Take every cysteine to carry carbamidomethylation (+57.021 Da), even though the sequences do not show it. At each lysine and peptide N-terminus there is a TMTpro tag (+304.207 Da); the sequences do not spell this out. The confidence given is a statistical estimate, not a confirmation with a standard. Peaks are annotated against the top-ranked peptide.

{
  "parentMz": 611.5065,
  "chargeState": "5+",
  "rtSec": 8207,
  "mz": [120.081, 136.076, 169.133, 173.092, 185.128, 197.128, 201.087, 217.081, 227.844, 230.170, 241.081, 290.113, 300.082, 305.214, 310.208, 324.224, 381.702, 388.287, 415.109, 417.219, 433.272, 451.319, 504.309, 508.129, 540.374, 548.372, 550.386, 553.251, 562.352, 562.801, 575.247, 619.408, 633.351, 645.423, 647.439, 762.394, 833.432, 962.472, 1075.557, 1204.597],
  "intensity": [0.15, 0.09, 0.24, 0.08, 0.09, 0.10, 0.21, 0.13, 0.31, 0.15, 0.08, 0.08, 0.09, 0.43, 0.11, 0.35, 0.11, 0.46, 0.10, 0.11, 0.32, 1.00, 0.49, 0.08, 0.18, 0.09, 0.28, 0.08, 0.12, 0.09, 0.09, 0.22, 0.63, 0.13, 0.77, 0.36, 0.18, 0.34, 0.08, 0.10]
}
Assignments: 451.319 (y1), 550.386 (y2), 647.439 (y3), 324.224 (y3^2), 540.374 (y4^2), 433.272 (b2), 504.309 (b3), 633.351 (b4), 762.394 (b5), 833.432 (b6), 962.472 (b7), 1075.557 (b8), 1204.597 (b9), 169.133 (int. PV-CO), 173.092 (int. AE-CO), 197.128 (int. PV), 201.087 (int. AE), 562.352 (int. EK), 305.214 (tag ion)
Best match: GAAEEAELEDS(ph)DDEEKPVK (99%)
Modified residues: phosphorylation on S11
Molecular formula: C108[13C]21H209N24[15N]6O51P
Calculated monoisotopic mass: 3052.4947 Da
Mass error: +0.5 ppm
Bonds covered: 12 of 18
Precursor neutral mass: 3052.496 Da
Order not fixed by the main ion series: G1-A2, D10-E15

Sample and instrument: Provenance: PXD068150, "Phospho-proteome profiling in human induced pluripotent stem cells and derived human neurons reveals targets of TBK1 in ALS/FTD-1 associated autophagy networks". Species of origin: Homo sapiens. The sample: method: TMTpro 18-plex, Orbitrap HCD MS2. enzyme=trypsin. Frag. method: HCD.